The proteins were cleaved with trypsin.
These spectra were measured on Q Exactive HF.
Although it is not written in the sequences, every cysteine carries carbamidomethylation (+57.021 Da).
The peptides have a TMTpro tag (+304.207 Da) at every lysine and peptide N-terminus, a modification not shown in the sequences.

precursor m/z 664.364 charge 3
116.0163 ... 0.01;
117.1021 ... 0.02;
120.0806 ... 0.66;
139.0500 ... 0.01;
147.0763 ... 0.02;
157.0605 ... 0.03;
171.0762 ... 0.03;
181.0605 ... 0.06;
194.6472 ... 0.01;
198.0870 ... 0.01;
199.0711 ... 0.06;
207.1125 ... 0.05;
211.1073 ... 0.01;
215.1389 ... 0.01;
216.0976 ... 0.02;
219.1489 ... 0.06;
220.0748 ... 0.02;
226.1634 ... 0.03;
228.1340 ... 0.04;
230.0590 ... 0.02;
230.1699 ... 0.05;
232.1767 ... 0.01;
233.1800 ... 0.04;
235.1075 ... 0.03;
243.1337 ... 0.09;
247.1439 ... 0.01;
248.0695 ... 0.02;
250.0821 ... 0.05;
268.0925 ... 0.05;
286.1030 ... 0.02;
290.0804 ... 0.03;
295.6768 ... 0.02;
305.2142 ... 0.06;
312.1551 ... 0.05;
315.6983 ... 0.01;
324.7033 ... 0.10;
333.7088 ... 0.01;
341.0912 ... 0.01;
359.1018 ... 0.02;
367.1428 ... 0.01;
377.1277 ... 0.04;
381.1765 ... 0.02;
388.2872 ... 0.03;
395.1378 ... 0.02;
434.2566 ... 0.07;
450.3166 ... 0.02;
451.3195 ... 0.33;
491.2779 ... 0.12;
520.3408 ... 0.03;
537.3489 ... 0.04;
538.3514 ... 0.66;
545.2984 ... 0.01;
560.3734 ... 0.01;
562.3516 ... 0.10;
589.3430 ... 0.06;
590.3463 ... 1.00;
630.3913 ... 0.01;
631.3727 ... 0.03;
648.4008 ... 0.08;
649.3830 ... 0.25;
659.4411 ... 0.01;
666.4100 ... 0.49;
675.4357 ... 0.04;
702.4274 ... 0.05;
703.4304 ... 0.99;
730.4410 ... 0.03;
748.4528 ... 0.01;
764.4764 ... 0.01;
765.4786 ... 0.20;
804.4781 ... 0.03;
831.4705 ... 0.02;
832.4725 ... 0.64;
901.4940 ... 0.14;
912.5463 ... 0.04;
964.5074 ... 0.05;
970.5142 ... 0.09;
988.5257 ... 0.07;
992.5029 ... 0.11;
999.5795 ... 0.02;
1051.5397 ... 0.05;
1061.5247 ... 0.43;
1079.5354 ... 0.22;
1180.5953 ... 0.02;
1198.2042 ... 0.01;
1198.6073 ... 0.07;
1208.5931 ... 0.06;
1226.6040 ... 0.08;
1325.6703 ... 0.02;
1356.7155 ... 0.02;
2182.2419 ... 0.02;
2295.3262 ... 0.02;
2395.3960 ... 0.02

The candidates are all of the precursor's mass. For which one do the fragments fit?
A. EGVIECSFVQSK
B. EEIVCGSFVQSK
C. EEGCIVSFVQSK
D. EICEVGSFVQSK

The answer is A.

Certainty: firm
Annotation:
| m/z | ion |
|---|---|
| 451.3195 | y1 |
| 226.1634 | y1^2 |
| 538.3514 | y2 |
| 666.4100 | y3 |
| 333.7088 | y3^2 |
| 765.4786 | y4 |
| 912.5463 | y5 |
| 999.5795 | y6 |
| 434.2566 | b1 |
| 491.2779 | b2 |
| 590.3463 | b3 |
| 703.4304 | b4 |
| 832.4725 | b5 |
| 992.5029 | b6 |
| 1079.5354 | b7 |
| 1226.6040 | b8 |
| 1325.6703 | b9 |
| 520.3408 | y2-18 |
| 648.4008 | y3-18 |
| 649.3830 | y3-17 |
| 324.7033 | y3-18^2 |
| 748.4528 | y4-17 |
| 1061.5247 | b7-18 |
| 1208.5931 | b8-18 |
| 562.3516 | a3 |
| 675.4357 | a4 |
| 804.4781 | a5 |
| 964.5074 | a6 |
| 1051.5397 | a7 |
| 1198.6073 | a8 |
| 198.0870 | int. QS-18 |
| 207.1125 | int. SF-28 |
| 215.1389 | int. IE-28 |
| 216.0976 | int. QS |
| 219.1489 | int. FV-28 |
| 220.0748 | int. CS-28 |
| 228.1340 | int. VQ |
| 230.0590 | int. CS-18 |
| 235.1075 | int. SF |
| 243.1337 | int. IE |
| 247.1439 | int. FV |
| 248.0695 | int. CS |
| 290.0804 | int. EC |
| 377.1277 | int. CSF-18 |
| 395.1378 | int. CSF |
| 120.0806 | imm(F) |
| 305.2142 | tag ion |